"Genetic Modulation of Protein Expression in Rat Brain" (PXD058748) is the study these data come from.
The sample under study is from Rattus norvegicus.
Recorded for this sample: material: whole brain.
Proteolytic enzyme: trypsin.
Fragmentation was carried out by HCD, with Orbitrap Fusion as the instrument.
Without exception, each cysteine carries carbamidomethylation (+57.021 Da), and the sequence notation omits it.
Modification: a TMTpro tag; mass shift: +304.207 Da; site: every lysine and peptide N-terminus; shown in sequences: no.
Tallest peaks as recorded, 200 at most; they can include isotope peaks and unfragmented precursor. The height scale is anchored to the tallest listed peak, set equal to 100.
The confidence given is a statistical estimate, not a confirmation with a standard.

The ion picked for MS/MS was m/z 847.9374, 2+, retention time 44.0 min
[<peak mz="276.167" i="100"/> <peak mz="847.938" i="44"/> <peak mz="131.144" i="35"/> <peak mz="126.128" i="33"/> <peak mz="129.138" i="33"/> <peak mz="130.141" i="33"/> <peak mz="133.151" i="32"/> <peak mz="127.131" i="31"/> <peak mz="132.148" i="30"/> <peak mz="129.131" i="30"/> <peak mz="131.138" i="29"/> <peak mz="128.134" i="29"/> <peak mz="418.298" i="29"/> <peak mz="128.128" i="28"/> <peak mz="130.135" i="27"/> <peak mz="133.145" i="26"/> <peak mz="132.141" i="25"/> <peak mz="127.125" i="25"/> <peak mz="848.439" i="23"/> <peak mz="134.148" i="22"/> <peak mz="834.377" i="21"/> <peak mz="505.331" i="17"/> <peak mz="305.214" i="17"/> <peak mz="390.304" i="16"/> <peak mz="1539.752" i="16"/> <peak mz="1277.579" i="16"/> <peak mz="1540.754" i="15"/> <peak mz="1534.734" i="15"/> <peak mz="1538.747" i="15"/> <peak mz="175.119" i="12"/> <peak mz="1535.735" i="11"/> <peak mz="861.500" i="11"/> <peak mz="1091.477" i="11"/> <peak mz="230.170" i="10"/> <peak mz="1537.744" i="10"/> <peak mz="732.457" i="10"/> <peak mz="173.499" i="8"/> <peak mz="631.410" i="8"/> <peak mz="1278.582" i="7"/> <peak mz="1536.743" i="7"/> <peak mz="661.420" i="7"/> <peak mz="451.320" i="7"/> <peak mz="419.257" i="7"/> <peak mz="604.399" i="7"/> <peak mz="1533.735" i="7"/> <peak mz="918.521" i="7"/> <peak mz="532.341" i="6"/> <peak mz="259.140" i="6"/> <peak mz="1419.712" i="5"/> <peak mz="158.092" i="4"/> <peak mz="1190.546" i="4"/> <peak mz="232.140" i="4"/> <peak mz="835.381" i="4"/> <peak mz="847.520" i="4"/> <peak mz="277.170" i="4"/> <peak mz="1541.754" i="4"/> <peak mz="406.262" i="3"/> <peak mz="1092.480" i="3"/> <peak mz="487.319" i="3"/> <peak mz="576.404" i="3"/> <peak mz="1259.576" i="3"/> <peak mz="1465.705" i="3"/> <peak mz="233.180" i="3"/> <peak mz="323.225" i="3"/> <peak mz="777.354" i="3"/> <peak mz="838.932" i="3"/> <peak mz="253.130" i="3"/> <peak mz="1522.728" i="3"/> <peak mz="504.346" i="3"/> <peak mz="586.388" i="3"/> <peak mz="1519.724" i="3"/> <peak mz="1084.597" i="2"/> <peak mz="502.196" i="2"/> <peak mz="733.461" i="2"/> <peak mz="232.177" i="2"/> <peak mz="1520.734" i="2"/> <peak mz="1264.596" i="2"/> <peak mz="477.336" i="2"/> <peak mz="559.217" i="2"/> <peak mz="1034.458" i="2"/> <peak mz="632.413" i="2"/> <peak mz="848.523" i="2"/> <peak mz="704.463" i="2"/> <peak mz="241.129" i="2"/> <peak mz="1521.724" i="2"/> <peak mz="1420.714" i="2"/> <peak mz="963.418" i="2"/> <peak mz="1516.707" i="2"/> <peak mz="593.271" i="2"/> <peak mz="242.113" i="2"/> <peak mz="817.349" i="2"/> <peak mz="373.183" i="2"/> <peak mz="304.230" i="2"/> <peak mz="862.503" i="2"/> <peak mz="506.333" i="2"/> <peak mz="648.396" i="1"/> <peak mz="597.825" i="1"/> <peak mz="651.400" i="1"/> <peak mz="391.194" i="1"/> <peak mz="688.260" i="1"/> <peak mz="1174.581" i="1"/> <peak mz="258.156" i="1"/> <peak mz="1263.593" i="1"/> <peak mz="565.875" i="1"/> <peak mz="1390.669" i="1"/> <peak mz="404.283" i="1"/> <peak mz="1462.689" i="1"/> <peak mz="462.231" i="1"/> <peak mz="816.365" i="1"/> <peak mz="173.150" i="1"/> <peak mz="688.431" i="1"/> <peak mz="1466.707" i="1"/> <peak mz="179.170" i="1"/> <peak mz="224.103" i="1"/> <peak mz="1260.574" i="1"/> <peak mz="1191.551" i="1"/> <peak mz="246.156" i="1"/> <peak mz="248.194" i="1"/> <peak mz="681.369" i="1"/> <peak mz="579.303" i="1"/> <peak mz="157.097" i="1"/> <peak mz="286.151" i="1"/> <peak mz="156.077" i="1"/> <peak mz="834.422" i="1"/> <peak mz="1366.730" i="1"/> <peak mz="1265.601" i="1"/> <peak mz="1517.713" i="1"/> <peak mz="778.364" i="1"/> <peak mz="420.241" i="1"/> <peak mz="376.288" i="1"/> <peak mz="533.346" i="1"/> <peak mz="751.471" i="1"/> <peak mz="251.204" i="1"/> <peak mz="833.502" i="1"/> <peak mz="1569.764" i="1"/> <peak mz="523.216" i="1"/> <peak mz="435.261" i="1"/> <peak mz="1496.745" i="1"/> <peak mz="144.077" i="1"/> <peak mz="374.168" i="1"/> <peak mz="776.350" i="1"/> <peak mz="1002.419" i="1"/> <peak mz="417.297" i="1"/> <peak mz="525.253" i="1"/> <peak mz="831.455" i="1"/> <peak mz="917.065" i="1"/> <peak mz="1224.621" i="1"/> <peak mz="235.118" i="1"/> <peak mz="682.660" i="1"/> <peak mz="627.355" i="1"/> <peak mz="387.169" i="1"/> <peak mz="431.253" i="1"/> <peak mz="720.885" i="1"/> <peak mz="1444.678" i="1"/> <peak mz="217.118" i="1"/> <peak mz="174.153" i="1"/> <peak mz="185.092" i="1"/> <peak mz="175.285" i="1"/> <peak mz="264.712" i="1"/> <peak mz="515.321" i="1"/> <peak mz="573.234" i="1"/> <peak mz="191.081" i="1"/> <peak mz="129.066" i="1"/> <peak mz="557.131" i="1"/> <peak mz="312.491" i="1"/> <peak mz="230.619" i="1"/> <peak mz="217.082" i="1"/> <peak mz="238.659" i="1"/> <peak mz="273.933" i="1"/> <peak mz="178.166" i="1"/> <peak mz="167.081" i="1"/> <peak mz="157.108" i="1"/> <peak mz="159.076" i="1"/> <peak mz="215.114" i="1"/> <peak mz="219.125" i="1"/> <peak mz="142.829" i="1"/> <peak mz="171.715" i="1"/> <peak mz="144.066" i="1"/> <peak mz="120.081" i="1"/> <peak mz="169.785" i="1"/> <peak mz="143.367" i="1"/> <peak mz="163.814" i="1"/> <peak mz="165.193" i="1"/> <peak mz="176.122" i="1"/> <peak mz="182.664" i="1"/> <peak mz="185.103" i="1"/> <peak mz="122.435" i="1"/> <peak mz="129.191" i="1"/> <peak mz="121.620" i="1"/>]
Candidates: {"ISVGAEGPSMADTR": "99%"}
Elemental formula: C64[13C]7H120N18[15N]2O25S
Theoretical neutral mass: 1693.8630 Da
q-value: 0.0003
Protein's organism: Rattus norvegicus
Observed mass: 1693.860 Da
Stretches of unproven order: P8-S9
Fragment assignments: 175.119 y1, 276.167 y2, 391.194 y3, 462.231 y4, 593.271 y5, 777.354 y7, 834.377 y8, 963.418 y9, 1034.458 y10, 1091.477 y11, 1190.546 y12, 1277.579 y13, 418.298 b1, 505.331 b2, 604.399 b3, 661.420 b4, 732.457 b5, 861.500 b6, 918.521 b7, 1419.712 b12, 157.108 y1-H2O, 158.092 y1-NH3, 258.156 y2-H2O, 259.140 y2-NH3, 373.183 y3-H2O, 374.168 y3-NH3, 816.365 y8-H2O, 817.349 y8-NH3, 1259.576 y13-H2O, 487.319 b2-H2O, 586.388 b3-H2O, 1084.597 b9-H2O, 390.304 a1, 477.336 a2, 576.404 a3, 704.463 a5, 833.502 a6, 838.932 precursor-H2O^2, 847.938 precursor^2, 129.066 internal-GA, 157.097 internal-VG, 167.081 internal-PS-H2O, 185.092 internal-PS, 217.082 internal-DT, 224.103 internal-GPS-H2O, 242.113 internal-GPS, 387.169 internal-PSMA, 502.196 internal-PSMAD, 305.214 whole tag, 126.128 reporter, 127.125 reporter, 127.131 reporter, 128.128 reporter, 128.134 reporter, 129.131 reporter, 129.138 reporter, 130.135 reporter, 130.141 reporter, 131.138 reporter, 131.144 reporter, 132.141 reporter, 132.148 reporter, 133.145 reporter, 133.151 reporter, 134.148 reporter, 176.122 y1+i, 277.170 y2+i, 506.333 b2+i, 733.461 b5+i, 778.364 y7+i, 835.381 y8+i, 848.439 precursor^2+i, 862.503 b6+i, 1092.480 y11+i, 1191.551 y12+i, 1260.574 y13-H2O+i, 1278.582 y13+i, 1420.714 b12+i